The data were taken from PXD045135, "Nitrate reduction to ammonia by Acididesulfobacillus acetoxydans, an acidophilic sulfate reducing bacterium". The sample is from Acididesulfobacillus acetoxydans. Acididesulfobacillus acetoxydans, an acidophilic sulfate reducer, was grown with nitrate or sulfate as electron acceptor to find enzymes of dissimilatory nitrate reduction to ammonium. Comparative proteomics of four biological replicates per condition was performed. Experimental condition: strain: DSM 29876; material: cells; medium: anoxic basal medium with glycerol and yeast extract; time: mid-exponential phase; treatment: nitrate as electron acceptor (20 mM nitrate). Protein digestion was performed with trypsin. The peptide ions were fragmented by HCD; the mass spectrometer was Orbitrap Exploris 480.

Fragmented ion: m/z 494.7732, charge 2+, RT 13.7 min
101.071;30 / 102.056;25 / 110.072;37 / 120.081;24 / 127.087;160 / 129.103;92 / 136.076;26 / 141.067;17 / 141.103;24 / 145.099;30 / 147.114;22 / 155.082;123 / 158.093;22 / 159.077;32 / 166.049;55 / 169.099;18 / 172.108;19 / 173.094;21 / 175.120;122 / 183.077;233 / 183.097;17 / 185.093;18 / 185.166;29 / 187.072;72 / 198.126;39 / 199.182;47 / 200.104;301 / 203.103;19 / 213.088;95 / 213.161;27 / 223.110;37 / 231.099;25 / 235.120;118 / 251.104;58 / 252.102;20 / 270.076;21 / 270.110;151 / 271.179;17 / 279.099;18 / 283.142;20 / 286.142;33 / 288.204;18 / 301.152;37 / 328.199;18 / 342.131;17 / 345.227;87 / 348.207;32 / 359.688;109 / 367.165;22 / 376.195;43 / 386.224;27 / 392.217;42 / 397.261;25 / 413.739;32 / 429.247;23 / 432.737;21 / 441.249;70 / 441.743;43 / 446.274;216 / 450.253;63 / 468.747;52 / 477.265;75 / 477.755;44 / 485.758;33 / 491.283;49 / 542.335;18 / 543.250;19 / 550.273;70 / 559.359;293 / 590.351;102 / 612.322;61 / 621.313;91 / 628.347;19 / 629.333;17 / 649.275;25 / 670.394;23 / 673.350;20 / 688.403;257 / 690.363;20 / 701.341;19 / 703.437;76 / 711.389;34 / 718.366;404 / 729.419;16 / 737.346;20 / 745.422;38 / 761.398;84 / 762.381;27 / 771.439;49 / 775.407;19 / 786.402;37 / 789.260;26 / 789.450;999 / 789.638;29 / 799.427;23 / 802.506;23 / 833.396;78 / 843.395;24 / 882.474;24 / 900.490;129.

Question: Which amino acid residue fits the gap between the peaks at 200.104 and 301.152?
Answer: Observed 101.048, residue mass 101.048, matched to threonine (T).

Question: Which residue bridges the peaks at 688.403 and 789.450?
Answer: Taking the difference yields 101.047, in agreement with threonine (T), residue mass 101.048.

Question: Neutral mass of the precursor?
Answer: By the relation M = (m/z − 1.00728) × 2, M is 987.532 Da.

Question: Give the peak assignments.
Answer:
175.120 y_1
288.204 y_2
345.227 y_3
446.274 y_4
559.359 y_5
688.403 y_6
789.450 y_7
200.104 b_2
301.152 b_3
158.093 y_1-NH3
271.179 y_2-NH3
328.199 y_3-NH3
429.247 y_4-NH3
542.335 y_5-NH3
670.394 y_6-H2O
771.439 y_7-H2O
386.224 y_7-H2O++
900.490 y_8-NH3
450.253 y_8-H2O++
183.077 b_2-NH3
283.142 b_3-H2O
172.108 a_2
141.067 int(TG-H2O)
159.077 int(TG)
203.103 int(TE-CO)
213.088 int(TE-H2O)
231.099 int(TE)
101.071 imm. Q
102.056 imm. E

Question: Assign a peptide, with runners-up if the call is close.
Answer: AQTELTGLR
Reliability: 90%
Alternative assignments: nothing close

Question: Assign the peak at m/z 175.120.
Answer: Assignment for m/z 175.120: y_1, i.e. the last residue (R), charge 1+.

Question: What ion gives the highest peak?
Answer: At m/z 789.450 the ion is y_7, which denotes the last 7 residues (TELTGLR), charge 1+.